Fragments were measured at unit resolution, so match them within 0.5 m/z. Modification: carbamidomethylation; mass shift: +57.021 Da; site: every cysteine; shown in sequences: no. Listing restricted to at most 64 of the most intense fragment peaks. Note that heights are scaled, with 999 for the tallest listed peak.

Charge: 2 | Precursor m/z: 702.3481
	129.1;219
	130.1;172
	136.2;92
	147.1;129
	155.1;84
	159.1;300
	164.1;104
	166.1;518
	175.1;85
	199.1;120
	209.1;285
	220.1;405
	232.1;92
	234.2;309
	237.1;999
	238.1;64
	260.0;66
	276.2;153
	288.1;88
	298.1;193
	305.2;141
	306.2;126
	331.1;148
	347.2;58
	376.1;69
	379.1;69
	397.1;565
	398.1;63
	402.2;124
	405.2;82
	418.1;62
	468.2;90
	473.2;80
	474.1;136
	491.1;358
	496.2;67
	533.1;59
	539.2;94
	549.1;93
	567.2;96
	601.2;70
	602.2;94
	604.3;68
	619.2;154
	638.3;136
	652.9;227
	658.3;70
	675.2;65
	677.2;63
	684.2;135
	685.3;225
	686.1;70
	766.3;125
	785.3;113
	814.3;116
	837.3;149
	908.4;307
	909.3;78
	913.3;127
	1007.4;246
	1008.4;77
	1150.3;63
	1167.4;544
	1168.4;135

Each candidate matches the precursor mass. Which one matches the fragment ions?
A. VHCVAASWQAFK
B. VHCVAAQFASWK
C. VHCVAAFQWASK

C - VHCVAAFQWASK. The counts of b and y ions that match are 12 for A, 14 for B and 18 for C.

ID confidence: 99%
Interpreted peaks:
237.1 → b2
397.1 → b3
1167.4 → y10
491.1 → y4
234.2 → y2
908.4 → y8
159.1 → Imm-W
209.1 → a2
1007.4 → y9
652.9 → y11²⁺
129.1 → y1-H2O
619.2 → y5
837.3 → y7
305.2 → y3
638.3 → b6
474.1 → y4-NH3
1168.4 → y10 M+1
147.1 → y1
913.3 → b8
766.3 → y6
785.3 → b7
567.2 → b5
602.2 → y5-NH3
539.2 → a5
549.1 → b5-H2O
468.2 → a4
288.1 → y3-NH3
473.2 → y4-H2O
909.3 → y8 M+1
1008.4 → y9 M+1
601.2 → y5-H2O
379.1 → b3-H2O
496.2 → b4
1150.3 → y10-NH3
398.1 → b3 M+1